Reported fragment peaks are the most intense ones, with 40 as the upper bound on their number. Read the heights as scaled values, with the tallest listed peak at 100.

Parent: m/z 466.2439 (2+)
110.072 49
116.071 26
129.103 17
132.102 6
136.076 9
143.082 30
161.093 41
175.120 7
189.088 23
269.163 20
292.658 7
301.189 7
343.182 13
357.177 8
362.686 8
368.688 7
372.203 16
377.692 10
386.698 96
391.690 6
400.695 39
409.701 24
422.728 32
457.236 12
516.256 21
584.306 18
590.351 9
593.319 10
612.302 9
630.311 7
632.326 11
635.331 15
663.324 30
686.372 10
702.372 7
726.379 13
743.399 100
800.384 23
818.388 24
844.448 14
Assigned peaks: {"y1+": 132.102, "y2+": 269.163, "y5+": 686.372, "y6+": 743.399, "y6++": 372.203, "y7+": 844.448, "y7++": 422.728, "b2+": 189.088, "b5+": 516.256, "b6+": 663.324, "b7+": 800.384, "b7++": 400.695, "y6-NH3+": 726.379, "b7-H2O++": 391.690, "a2+": 161.093, "a6+": 635.331, "precursor-H2O++": 457.236, "immonium H": 110.072}
Ranked matches: {"STGNRFHL": "99%"}
Precursor error: +6.5 ppm
From protein: Cytochrome b subunit of formate dehydrogenase (DEACI_2864, A0A8S0WZV6)
Position in protein: 230-237

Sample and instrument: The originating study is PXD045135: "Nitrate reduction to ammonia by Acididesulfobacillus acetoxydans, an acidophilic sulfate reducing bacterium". Material from Acididesulfobacillus acetoxydans was analysed. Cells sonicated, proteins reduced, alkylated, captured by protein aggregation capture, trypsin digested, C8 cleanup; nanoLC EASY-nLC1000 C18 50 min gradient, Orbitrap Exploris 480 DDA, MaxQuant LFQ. Recorded for this sample: strain: DSM 29876; material: cells; medium: anoxic basal medium with glycerol and yeast extract; time: mid-exponential phase; treatment: sulfate as electron acceptor (20 mM sulfate). The proteins were cleaved with trypsin. Measured on Orbitrap Exploris 480 (HCD).